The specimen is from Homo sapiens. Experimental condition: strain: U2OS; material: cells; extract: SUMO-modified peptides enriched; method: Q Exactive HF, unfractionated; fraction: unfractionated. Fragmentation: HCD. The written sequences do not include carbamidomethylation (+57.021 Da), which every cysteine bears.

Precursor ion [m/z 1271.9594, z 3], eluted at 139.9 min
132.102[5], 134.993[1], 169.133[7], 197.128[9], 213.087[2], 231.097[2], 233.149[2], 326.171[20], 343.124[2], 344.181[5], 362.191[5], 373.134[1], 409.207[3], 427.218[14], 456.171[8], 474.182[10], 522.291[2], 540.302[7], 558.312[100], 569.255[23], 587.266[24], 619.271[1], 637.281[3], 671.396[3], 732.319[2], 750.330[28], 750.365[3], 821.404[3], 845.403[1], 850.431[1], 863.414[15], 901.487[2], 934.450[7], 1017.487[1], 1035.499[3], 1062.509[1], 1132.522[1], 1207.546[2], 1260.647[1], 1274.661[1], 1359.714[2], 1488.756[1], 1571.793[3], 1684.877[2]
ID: [Acetyl]-ASGDTLYIATDGSEMPAEIVELHEIEVETIPVETI
Confidence in the match: high, 90%
PTMs: acetylation on the N-terminus
Calculated monoisotopic mass: 3812.8441 Da
Neutral mass: 3812.856 Da
Order not fixed by the main ion series: A1-D4, D11-G12, E14-V27, E28-T29, P31-V32
Peak identities:
132.102[5] "y1+", 134.993[1] "?", 169.133[7] "int. PV-CO", 197.128[9] "int. PV", 213.087[2] "int. ET-H2O", 231.097[2] "int. ET", 233.149[2] "y2+", 326.171[20] "int. PVE", 343.124[2] "?", 344.181[5] "y3-H2O+", 362.191[5] "y3+", 373.134[1] "b4+", 409.207[3] "?", 427.218[14] "int. PVET", 456.171[8] "b5-H2O+", 474.182[10] "b5+", 522.291[2] "?", 540.302[7] "y5-H2O+", 558.312[100] "y5+", 569.255[23] "b6-H2O+", 587.266[24] "b6+", 619.271[1] "?", 637.281[3] "?", 671.396[3] "y6+", 732.319[2] "b7-H2O+", 750.330[28] "b7+", 750.365[3] "?", 821.404[3] "?", 845.403[1] "b8-H2O+", 850.431[1] "?", 863.414[15] "b8+", 901.487[2] "y8+", 934.450[7] "b9+", 1017.487[1] "b10-H2O+", 1035.499[3] "b10+", 1062.509[1] "?", 1132.522[1] "b11-H2O+", 1207.546[2] "b12+", 1260.647[1] "y22++", 1274.661[1] "?", 1359.714[2] "?", 1488.756[1] "?", 1571.793[3] "?", 1684.877[2] "?"